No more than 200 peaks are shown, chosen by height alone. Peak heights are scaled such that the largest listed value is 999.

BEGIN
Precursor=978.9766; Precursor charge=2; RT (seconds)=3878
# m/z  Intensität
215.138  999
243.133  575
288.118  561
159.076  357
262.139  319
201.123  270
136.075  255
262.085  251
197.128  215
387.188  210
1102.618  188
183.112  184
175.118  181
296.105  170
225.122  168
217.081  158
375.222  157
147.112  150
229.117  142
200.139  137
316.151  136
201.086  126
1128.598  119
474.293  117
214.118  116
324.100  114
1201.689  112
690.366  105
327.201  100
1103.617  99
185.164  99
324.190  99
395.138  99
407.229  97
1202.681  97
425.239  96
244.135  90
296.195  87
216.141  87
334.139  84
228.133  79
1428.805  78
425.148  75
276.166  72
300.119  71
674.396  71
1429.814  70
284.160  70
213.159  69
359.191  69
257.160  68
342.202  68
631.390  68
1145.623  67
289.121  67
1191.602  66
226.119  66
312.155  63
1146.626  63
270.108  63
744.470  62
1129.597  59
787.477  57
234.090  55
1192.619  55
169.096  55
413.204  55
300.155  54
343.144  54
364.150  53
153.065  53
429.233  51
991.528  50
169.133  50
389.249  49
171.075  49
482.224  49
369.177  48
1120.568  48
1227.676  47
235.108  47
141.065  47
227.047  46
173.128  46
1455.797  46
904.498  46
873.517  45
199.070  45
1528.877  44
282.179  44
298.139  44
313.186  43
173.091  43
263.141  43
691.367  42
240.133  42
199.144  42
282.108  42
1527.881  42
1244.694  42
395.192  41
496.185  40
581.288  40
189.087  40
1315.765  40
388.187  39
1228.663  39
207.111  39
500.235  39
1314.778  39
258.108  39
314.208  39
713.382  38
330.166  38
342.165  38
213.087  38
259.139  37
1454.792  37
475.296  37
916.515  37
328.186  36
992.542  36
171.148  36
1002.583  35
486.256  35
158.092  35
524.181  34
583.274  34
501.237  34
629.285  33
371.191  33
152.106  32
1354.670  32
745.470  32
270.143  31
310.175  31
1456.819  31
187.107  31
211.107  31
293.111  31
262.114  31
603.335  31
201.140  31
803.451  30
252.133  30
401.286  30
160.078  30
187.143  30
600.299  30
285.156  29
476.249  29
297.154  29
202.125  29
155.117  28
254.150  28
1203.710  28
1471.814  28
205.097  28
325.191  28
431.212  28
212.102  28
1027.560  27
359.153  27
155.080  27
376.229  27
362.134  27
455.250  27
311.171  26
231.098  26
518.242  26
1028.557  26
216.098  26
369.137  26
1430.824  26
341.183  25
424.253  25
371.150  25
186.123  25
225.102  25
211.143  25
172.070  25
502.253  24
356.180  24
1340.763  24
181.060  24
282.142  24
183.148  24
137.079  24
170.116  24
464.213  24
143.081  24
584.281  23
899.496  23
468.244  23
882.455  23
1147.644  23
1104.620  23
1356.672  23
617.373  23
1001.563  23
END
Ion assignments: 215.14 is a2; 243.13 is b2; 288.12 is internal-AES; 262.14 is y2; 136.08 is immonium Y; 225.12 is b2-H2O; 375.22 is y3; 147.11 is y1; 316.15 is internal-SEV; 474.29 is y4; 690.37 is y6; 324.19 is b3-H2O; 395.14 is internal-C[Carbamidomethyl]YA; 425.24 is b4-H2O; 244.14 is b2+i; 216.14 is a2+i; 425.15 is internal-TC[Carbamidomethyl]Y; 342.20 is b3; 289.12 is internal-AES+i; 1191.60 is y11; 312.16 is internal-LSE-H2O; 270.11 is internal-AES-H2O; 364.15 is internal-YAE; 429.23 is internal-LSEV; 991.53 is y9; 1120.57 is y10; 904.50 is y8; 298.14 is internal-SEV-H2O; 263.14 is y2+i; 691.37 is y6+i; 496.19 is internal-TC[Carbamidomethyl]YA; 314.21 is a3; 330.17 is internal-LSE; 475.30 is y4+i; 328.19 is internal-VID; 524.18 is internal-C[Carbamidomethyl]YAE; 1354.67 is y12; 603.34 is y5; 803.45 is y7; 325.19 is b3-H2O+i; 431.21 is internal-ESTL; 376.23 is y3+i; 137.08 is immonium Y+i
Call: ELVTC[Carbamidomethyl]YAESTLSEVIDK, near certain, 99%
Modifications: carbamidomethylation on C5 | Calculated monoisotopic mass: 1955.9398 Da | Cleavages seen: 14 of 16 | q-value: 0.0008

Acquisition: Peptides were generated by digestion with trypsin. The technique used to fragment the peptides was HCD.